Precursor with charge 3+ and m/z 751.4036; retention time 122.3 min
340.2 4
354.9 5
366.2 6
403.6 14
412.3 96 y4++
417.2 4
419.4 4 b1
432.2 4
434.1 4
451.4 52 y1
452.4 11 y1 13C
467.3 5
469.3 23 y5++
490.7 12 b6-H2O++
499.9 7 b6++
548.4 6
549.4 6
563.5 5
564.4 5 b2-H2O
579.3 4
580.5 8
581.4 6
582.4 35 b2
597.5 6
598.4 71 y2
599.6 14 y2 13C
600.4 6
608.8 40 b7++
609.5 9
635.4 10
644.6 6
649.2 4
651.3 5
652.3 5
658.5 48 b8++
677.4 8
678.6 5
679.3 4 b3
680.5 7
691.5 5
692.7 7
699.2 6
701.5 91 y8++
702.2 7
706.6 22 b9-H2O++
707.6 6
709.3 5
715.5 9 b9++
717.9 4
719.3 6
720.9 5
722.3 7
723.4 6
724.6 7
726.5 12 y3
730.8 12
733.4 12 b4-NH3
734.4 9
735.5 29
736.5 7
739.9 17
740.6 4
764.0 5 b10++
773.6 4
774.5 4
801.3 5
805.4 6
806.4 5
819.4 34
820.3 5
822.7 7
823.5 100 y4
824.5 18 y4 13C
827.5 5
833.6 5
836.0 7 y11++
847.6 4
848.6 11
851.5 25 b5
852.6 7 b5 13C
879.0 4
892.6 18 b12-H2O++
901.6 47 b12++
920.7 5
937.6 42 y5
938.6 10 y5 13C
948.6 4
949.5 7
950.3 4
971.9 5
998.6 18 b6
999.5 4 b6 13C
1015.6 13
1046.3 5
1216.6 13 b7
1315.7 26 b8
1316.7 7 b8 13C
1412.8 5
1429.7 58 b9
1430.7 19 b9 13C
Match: (tmtpro)-NYPATFW(diox)VNPQFK(tmtpro)
ID confidence: strong
PTMs: a TMTpro tag on the N-terminus, dioxidation on W7 and a TMTpro tag on K13
Error: -1.5 ppm
Protein match: Calpain-1 catalytic subunit (CAPN1, P07384)
Species: Homo sapiens
Measured neutral mass: 2251.189 Da

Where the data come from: Species of origin: Homo sapiens. Sample conditions: strain: HEK293T; material: cell lysate, soluble fraction after heating; treatment: thermal gradient 42-62 °C (PISA); fraction: 3. The proteins underwent trypsin digestion. Acquisition details: instrument Orbitrap Eclipse, fragmentation CID. Low-resolution MS/MS; allow 0.5 m/z on fragment masses.